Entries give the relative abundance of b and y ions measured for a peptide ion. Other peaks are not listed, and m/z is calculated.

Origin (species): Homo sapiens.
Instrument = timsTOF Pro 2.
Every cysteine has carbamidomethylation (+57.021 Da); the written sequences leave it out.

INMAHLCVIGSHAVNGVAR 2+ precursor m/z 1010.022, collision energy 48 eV
359.175 (20)(b3) 567.271 (33)(b5) 615.357 (38)(y6) 680.355 (49)(b6) 823.453 (100)(y8)
840.385 (42)(b7) 910.485 (46)(y9) 967.507 (22)(y10) 1052.538 (37)(b9) 1080.591 (33)(y11)
1179.659 (35)(y12) 1339.690 (55)(y13) 1452.774 (64)(y14)

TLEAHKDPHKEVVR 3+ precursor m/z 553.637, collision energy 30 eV
384.230 (87)(y6^2) 432.756 (64)(y7^2) 502.298 (39)(y4) 515.259 (100)(b9^2) 554.317 (94)(y9^2)
622.847 (63)(y10^2) 630.393 (54)(y5) 795.400 (57)(b7) 979.532 (43)(y8)

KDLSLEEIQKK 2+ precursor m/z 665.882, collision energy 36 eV
244.129 (50)(b2) 275.208 (80)(y2) 357.213 (63)(b3) 403.266 (21)(y3) 444.245 (49)(b4)
516.350 (75)(y4) 557.329 (100)(b5) 645.393 (88)(y5) 686.372 (40)(b6) 774.436 (78)(y6)
815.415 (76)(b7) 887.520 (23)(y7) 928.499 (60)(b8) 974.552 (52)(y8) 1056.557 (81)(b9)
1087.636 (48)(y9) 1184.652 (30)(b10) 1202.663 (58)(y10)

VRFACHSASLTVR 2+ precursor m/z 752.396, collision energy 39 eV
403.245 (92)(b3) 575.351 (54)(y5) 733.420 (100)(y7) 771.372 (48)(b6) 1248.615 (36)(y11)
1329.673 (11)(b12)